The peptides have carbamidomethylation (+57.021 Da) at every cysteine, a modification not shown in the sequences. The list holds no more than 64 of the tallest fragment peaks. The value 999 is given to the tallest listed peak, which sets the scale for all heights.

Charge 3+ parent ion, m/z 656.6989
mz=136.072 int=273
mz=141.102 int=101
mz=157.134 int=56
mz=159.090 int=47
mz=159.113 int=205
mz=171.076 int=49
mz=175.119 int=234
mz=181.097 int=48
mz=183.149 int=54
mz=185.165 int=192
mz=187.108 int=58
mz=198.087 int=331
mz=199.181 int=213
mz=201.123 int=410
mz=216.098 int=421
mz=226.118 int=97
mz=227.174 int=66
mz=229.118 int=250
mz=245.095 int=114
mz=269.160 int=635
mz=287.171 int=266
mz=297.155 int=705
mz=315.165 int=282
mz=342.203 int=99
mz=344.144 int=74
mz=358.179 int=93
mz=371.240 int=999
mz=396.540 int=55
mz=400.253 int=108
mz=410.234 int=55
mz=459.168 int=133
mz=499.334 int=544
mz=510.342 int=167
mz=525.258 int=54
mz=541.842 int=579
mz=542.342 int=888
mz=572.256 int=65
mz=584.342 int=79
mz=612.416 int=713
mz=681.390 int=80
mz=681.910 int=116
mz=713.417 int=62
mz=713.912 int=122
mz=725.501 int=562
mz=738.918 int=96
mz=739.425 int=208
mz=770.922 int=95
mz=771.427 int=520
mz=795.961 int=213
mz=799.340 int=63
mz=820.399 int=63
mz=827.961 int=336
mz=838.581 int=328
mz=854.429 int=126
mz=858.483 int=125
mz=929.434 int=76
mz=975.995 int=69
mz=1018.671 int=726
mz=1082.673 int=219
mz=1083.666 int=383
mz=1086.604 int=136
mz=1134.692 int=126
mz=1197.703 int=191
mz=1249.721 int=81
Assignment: AGSVIDLDDPM[+15.9949]LILKPVR (99%)
Formula: C87H150N22O27S
Precursor error: -0.6 ppm
Intensity explained: 61%
Bonds covered: 11 of 17
Observed mass: 1967.075 Da
Order not fixed by the main ion series: A1-S3, D6-D8, P10-M11, P16-V17
Peak annotations:
mz=136.072 int=273 <?>
mz=141.102 int=101 <?>
mz=157.134 int=56 <?>
mz=159.090 int=47 <?>
mz=159.113 int=205 <int(SV-CO)>
mz=171.076 int=49 <?>
mz=175.119 int=234 <y1>
mz=181.097 int=48 <?>
mz=183.149 int=54 <?>
mz=185.165 int=192 <?>
mz=187.108 int=58 <int(SV)>
mz=198.087 int=331 <b3-H2O>
mz=199.181 int=213 <int(LI-CO)>
mz=201.123 int=410 <int(ID-CO)>
mz=216.098 int=421 <b3>
mz=226.118 int=97 <?>
mz=227.174 int=66 <int(LI)>
mz=229.118 int=250 <int(ID)>
mz=245.095 int=114 <int(PM[+15.9949])>
mz=269.160 int=635 <?>
mz=287.171 int=266 <a4>
mz=297.155 int=705 <b4-H2O>
mz=315.165 int=282 <b4>
mz=342.203 int=99 <int(IDL)>
mz=344.144 int=74 <int(DLD)>
mz=358.179 int=93 <int(PM[+15.9949]L)>
mz=371.240 int=999 <y3>
mz=396.540 int=55 <?>
mz=400.253 int=108 <?>
mz=410.234 int=55 <b5-H2O>
mz=459.168 int=133 <int(DLDD)>
mz=499.334 int=544 <y4>
mz=510.342 int=167 <?>
mz=525.258 int=54 <?>
mz=541.842 int=579 <y9²⁺>
mz=542.342 int=888 <?>
mz=572.256 int=65 <?>
mz=584.342 int=79 <int(PM[+15.9949]LIL)>
mz=612.416 int=713 <y5>
mz=681.390 int=80 <?>
mz=681.910 int=116 <?>
mz=713.417 int=62 <?>
mz=713.912 int=122 <?>
mz=725.501 int=562 <y6>
mz=738.918 int=96 <y13-CH4SO²⁺>
mz=739.425 int=208 <?>
mz=770.922 int=95 <y13²⁺>
mz=771.427 int=520 <?>
mz=795.961 int=213 <?>
mz=799.340 int=63 <?>
mz=820.399 int=63 <?>
mz=827.961 int=336 <?>
mz=838.581 int=328 <y7>
mz=854.429 int=126 <?>
mz=858.483 int=125 <?>
mz=929.434 int=76 <?>
mz=975.995 int=69 <?>
mz=1018.671 int=726 <y9-CH4SO>
mz=1082.673 int=219 <y9>
mz=1083.666 int=383 <?>
mz=1086.604 int=136 <?>
mz=1134.692 int=126 <?>
mz=1197.703 int=191 <y10>
mz=1249.721 int=81 <?>

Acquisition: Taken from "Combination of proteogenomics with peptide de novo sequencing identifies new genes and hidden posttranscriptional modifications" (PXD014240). The sample derives from Sordaria macrospora. Peptides were generated by digestion with trypsin.